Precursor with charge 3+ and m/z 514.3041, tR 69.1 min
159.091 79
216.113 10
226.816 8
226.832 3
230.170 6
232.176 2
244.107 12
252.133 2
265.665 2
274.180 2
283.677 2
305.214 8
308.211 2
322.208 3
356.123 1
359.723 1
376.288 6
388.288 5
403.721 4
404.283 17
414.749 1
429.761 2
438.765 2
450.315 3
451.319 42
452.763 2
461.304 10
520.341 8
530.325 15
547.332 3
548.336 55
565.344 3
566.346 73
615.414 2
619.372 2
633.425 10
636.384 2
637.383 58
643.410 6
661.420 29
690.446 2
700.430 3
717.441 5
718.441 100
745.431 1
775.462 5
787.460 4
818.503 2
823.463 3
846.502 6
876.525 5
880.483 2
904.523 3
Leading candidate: [TMTpro]-VGSLGWAN[Deamidated]K[TMTpro]
How sure: firm, 99%
Alternative assignments: none
Modifications: a TMTpro tag on the N-terminus, deamidation on N8 and a TMTpro tag on K9
Formula: C58[13C]14H115N13[15N]4O19
Precursor mass error: -0.1 ppm
Neutral mass: 1539.890 Da
Order not shown by the fragments: none
Ion assignments: 718.441 b5 | 159.091 imm(W) | 566.346 y2 | 637.383 y3 | 548.336 b3 | 451.319 y1 | 661.420 b4 | 404.283 b1 | 530.325 b3-H2O | 244.107 internal-GW | 633.425 a4 | 216.113 internal-GW-CO | 461.304 b2 | 305.214 tag ion | 520.341 a3 | 376.288 a1 | 643.410 b4-H2O | 876.525 a6 | 403.721 y4-NH3(2+) | 904.523 b6 | 700.430 b5-H2O | 823.463 y4 | 880.483 y5 | 619.372 y3-H2O | 690.446 a5 | 283.677 y2(2+)

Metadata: Protease: trypsin. Measured on Orbitrap Fusion Lumos.